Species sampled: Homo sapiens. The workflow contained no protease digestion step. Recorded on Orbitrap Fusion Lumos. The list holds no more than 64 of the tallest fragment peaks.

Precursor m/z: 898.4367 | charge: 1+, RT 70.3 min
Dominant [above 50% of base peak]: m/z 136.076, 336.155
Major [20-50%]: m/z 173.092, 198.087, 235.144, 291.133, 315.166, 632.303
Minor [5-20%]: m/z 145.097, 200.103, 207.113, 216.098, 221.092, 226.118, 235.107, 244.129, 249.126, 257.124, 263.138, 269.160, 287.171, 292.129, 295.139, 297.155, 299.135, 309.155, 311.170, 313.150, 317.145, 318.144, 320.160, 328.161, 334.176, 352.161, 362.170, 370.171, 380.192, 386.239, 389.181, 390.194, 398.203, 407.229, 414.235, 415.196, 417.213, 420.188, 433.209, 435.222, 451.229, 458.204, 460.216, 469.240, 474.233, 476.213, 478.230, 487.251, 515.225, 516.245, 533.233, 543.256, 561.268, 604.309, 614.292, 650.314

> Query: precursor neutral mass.
A neutral mass of 897.429 Da follows from (m/z − 1.00728) × 1.

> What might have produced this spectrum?
TAYVGSAVM
Match confidence: 99%

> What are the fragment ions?
imm(Y) = 136.076, a2 = 145.097, b2 = 173.092, int GSA-H2O = 198.087, int GSA = 216.098, int VGS-H2O = 226.118, int VGS = 244.129, y2 = 249.126, int VGSA = 315.166, y3 = 320.160, int AYV = 334.176, b3 = 336.155, y4-H2O = 389.181, a4 = 407.229, b4-H2O = 417.213, b4 = 435.222, b5-H2O = 474.233, b6-H2O = 561.268, b7-H2O = 632.303, b7 = 650.314